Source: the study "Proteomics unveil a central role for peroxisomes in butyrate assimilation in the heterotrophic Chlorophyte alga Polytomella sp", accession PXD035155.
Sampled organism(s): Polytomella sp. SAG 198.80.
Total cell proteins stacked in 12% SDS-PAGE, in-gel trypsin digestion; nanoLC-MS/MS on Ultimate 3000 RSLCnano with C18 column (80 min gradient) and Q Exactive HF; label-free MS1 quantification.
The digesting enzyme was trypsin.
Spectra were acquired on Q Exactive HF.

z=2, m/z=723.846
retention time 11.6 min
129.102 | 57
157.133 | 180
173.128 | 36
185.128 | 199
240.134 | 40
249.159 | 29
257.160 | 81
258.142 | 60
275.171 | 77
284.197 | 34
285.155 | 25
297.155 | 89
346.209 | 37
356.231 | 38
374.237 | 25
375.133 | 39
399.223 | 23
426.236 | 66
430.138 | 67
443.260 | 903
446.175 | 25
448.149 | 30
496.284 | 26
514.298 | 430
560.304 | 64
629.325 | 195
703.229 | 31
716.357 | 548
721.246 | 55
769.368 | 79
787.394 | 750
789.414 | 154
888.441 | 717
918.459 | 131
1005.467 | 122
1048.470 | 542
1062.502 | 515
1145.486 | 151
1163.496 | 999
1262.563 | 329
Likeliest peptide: AIVDC[Carbamidomethyl]TASDAPAQK (confidence 0.99)
Calculated mass: 1445.6820 Da
Matched intensity: 82%
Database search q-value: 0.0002
Source protein: ACT domain-containing protein (PPAR00522_LOCUS12570, A0A7S0V0Y4)
Protein positions: 650-663
Stretches of unproven order: A1-I2, Q13-K14
Fragment annotation:
129.102 | 57 (y(1)-H2O)
157.133 | 180 (a(2))
173.128 | 36 (n/a)
185.128 | 199 (b(2))
240.134 | 40 (internal APA)
249.159 | 29 (n/a)
257.160 | 81 (y(2)-H2O)
258.142 | 60 (y(2)-NH3)
275.171 | 77 (y(2))
284.197 | 34 (b(3))
285.155 | 25 (n/a)
297.155 | 89 (internal PAQ)
346.209 | 37 (y(3))
356.231 | 38 (n/a)
374.237 | 25 (n/a)
375.133 | 39 (internal VDC[Carbamidomethyl])
399.223 | 23 (b(4))
426.236 | 66 (y(4)-NH3)
430.138 | 67 (n/a)
443.260 | 903 (y(4))
446.175 | 25 (n/a)
448.149 | 30 (internal DC[Carbamidomethyl]TA)
496.284 | 26 (n/a)
514.298 | 430 (y(5))
560.304 | 64 (n/a)
629.325 | 195 (y(6))
703.229 | 31 (n/a)
716.357 | 548 (y(7))
721.246 | 55 (n/a)
769.368 | 79 (n/a)
787.394 | 750 (y(8))
789.414 | 154 (n/a)
888.441 | 717 (y(9))
918.459 | 131 (n/a)
1005.467 | 122 (n/a)
1048.470 | 542 (y(10))
1062.502 | 515 (n/a)
1145.486 | 151 (y(11)-H2O)
1163.496 | 999 (y(11))
1262.563 | 329 (y(12))